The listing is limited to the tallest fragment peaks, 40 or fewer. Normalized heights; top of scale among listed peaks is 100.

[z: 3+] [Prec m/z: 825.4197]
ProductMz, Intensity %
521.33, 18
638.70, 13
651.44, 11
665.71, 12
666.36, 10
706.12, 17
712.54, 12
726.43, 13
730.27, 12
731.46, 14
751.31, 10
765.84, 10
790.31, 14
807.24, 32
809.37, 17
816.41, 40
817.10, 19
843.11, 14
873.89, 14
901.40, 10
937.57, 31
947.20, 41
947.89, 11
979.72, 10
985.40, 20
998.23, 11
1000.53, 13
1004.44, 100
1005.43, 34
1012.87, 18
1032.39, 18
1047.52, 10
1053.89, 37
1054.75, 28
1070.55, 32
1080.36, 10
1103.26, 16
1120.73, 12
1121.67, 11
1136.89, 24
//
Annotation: no ion series assigned
Candidate: none found
Measured neutral mass: 2473.237 Da

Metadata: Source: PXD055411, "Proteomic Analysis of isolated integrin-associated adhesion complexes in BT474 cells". The material is from Homo sapiens. Spectra from LTQ FT. Fragment masses are of low resolution, good to about 0.5 m/z.